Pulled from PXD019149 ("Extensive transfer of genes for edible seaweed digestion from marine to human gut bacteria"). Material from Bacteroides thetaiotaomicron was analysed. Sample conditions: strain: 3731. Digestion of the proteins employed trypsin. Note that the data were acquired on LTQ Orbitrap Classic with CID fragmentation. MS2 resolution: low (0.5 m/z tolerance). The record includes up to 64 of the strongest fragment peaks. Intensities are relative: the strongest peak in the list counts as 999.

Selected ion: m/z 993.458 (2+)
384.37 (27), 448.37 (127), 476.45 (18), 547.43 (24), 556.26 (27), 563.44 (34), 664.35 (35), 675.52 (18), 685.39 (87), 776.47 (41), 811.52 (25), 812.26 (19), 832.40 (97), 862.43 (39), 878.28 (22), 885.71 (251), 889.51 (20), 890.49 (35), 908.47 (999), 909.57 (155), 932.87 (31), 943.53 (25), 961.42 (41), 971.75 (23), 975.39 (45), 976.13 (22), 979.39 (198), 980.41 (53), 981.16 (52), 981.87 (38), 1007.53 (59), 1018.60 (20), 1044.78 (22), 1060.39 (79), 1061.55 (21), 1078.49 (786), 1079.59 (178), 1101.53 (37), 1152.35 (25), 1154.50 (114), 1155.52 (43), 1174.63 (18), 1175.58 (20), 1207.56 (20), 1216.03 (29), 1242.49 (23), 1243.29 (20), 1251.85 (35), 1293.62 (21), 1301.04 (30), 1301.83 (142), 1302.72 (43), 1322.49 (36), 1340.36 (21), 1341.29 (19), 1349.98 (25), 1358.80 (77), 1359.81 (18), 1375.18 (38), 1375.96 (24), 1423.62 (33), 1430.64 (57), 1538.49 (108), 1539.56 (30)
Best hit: TDPELEFFVPFTDPGM[Oxidation]K
Conf.: 0.98
Formula: C92H132N18O29S
Calculated mass: 1984.9128 Da
Source protein: Peptidyl-prolyl cis-trans isomerase (DW011_03440, A0A139KED9)
Protein's organism: Bacteroides thetaiotaomicron
Annotated peaks: y4 at 448.37, b5 at 556.26, y5 at 563.44, y6 at 664.35, b6 at 685.39, y7 at 811.52, b7 at 832.40, y15 2+ at 885.71, y8-H2O at 890.49, y8 at 908.47, y8 iso1 at 909.57, b8-H2O at 961.42, b8 at 979.39, b8 iso1 at 980.41, y9 at 1007.53, b9-H2O at 1060.39, b9-H2O iso1 at 1061.55, b9 at 1078.49, b9 iso1 at 1079.59, y10 at 1154.50, y10 iso1 at 1155.52, b10 at 1175.58, y11 at 1301.83, y11 iso1 at 1302.72, b11 at 1322.49, b12 at 1423.62, y12 at 1430.64, b13 at 1538.49, b13 iso1 at 1539.56